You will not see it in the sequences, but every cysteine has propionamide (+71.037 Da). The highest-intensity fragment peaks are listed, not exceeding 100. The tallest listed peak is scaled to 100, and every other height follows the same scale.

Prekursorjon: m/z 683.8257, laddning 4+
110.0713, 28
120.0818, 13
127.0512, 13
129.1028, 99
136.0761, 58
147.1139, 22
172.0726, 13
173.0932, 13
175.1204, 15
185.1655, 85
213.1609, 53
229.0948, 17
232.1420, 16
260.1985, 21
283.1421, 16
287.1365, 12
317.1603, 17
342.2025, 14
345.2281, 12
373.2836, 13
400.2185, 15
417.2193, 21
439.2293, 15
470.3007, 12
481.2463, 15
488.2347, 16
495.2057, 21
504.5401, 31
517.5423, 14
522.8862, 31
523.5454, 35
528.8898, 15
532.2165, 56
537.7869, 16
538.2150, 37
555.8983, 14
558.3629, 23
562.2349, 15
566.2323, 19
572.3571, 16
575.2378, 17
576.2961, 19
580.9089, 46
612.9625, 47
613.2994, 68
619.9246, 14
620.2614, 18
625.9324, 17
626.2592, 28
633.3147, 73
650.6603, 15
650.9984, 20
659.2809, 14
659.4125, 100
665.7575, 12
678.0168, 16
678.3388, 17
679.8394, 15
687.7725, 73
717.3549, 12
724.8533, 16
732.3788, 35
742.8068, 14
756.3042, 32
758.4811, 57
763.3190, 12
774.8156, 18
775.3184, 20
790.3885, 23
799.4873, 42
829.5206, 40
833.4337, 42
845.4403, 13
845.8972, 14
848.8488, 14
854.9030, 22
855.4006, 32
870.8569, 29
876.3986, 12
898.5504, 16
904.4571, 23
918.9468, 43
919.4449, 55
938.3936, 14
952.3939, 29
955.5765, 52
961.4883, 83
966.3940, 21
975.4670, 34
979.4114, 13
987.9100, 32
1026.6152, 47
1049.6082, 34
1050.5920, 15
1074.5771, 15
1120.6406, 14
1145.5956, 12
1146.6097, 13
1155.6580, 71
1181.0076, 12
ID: GNGVTYATTPMGADHTAGYAVTANILK and a calcium ion in place of two protons (+37.947 Da), position not fixed by the fragments
Match confidence: 90%
Measured neutral mass: 2731.274 Da
Fragment matches: 110.0713 [immonium H]; 129.1028 [y1-H2O+]; 136.0761 [immonium Y]; 147.1139 [y1+]; 172.0726 [b2+]; 229.0948 [b3+]; 260.1985 [y2+]; 287.1365 [internal-TAN]; 373.2836 [y3+]; 470.3007 [y4-NH3+]; 558.3629 [y5+]; 659.4125 [y6+]; 756.3042 [b15++]; 758.4811 [y7+]; 829.5206 [y8+]; 870.8569 [b18++]; 952.3939 [b19++]; 987.9100 [b20++]; 1049.6082 [y10+]; 1120.6406 [y11+]

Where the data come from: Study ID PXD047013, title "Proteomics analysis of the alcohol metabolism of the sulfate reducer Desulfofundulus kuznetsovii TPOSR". The sample originates from Desulfofundulus sp. TPOSR. Recorded for this sample: strain: TPOSR (DSM 110707); genome: GCF_011393055.1; material: cells; treatment: lactate (20 mM) as electron donor; time: mid-exponential phase. Digestion: trypsin. The peptide ions were fragmented by HCD; the mass spectrometer was Orbitrap Exploris 480.